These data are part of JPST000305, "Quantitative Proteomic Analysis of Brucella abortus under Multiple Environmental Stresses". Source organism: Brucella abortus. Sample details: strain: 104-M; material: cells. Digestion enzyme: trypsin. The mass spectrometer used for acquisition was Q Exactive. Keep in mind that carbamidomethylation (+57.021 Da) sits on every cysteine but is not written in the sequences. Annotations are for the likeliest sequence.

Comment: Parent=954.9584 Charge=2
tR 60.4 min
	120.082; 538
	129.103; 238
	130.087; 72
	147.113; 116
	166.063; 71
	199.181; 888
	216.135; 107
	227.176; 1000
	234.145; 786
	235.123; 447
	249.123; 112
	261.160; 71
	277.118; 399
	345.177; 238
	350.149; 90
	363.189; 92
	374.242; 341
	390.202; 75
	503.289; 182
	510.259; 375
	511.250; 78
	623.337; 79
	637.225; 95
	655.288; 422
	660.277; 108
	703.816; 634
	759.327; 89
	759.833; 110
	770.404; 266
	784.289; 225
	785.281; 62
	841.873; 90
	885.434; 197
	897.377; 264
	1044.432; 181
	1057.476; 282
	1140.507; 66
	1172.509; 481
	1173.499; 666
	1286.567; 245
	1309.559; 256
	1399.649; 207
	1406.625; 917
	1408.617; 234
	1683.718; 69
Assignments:
m/z 147.113: y1 +K
m/z 234.145: y2 +S
m/z 363.189: y3 +E
m/z 510.259: y4 +F
m/z 623.337: y5 +I
m/z 770.404: y6 +F
m/z 885.434: y7 +D
m/z 1057.476: y9 +GD
m/z 1172.509: y10 +D
m/z 1309.559: y11 +H
m/z 655.288: y11²⁺
m/z 1406.625: y12 +P
m/z 703.816: y12²⁺
m/z 841.873: y14²⁺ +FE
m/z 227.176: b2 +II
m/z 374.242: b3 +F
m/z 503.289: b4 +E
m/z 1286.567: b11
m/z 1399.649: b12 +I
m/z 129.103: y1-H2O
m/z 130.087: y1-NH3
m/z 216.135: y2-H2O
m/z 345.177: y3-H2O
m/z 759.327: y13-H2O²⁺
m/z 759.833: y13-NH3²⁺
m/z 199.181: a2
m/z 249.123: internal FE-CO
m/z 261.160: internal IF
m/z 277.118: internal FE
m/z 350.149: internal PHD
m/z 390.202: internal IFE
m/z 637.225: internal PHDGDD
m/z 120.082: F immonium
Peptide: IIFEPHDGDDFIFESK 99%
Elemental formula: C89H125N19O28; Calculated monoisotopic mass: 1907.8941 Da; Precursor mass error: +4.2 ppm; Intensity explained: 80%; Taxon: Brucella abortus; Observed mass: 1907.902 Da; Residues whose order the peaks leave open: G8-D9